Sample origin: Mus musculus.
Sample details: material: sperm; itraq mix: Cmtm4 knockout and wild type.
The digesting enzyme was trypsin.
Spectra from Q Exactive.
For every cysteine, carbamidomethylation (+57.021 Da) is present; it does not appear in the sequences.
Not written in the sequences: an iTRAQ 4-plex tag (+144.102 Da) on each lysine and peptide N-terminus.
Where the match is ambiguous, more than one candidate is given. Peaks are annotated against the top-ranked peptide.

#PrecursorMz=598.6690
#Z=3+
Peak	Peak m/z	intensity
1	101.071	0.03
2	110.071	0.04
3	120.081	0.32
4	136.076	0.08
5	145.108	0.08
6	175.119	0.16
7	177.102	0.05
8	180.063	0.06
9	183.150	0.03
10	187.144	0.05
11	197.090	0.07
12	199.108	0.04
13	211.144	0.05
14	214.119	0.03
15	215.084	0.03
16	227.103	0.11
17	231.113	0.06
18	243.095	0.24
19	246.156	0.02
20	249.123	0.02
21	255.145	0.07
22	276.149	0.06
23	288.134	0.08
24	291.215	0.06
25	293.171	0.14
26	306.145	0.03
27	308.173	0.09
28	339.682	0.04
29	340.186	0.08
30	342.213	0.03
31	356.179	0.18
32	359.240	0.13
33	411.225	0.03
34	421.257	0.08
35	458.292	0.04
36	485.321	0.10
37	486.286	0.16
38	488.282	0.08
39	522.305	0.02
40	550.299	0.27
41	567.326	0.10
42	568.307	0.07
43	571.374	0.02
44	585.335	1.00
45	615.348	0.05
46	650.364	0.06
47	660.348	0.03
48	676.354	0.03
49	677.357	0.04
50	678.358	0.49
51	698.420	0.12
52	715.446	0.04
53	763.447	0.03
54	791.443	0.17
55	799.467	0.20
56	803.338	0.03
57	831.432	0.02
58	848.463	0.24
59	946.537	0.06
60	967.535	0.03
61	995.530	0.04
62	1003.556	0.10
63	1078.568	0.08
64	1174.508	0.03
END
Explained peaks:
175.119  y1 +R
246.156  y2 +A
359.240  y3 +L
488.282  y4 +E
585.335  y5 +P
293.171  y5^2
698.420  y6 +I
799.467  y7 +T
946.537  y8 +F
1003.556  y9 +G
308.173  b1 +Y
421.257  b2 +L
550.299  b3 +E
678.358  b4 +Q
791.443  b5 +L
848.463  b6 +G
995.530  b7 +F
342.213  y3-17
567.326  y5-18
568.307  y5-17
660.348  b4-18
831.432  b6-17
1078.568  b8-18
522.305  a3
650.364  a4
763.447  a5
967.535  a7
183.150  internal IP-28
199.108  internal PE-28
211.144  internal IP
227.103  internal PE
231.113  internal FT-18
249.123  internal FT
288.134  internal GFT-18
306.145  internal GFT
340.186  internal IPE
411.225  internal PELA
101.071  Q immonium
120.081  F immonium
136.076  Y immonium
145.108  intact tag
Interpretation: YLEQLGFTIPELAR
Reliability: secure, 99%
Mods: only the fixed ones | Chemical formula: C81[13C]3H132N19[15N]O23 | Theoretical neutral mass: 1792.9845 Da | Precursor mass error: +0.4 ppm | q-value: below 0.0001 | Species: Mus musculus | Order taken from the database: none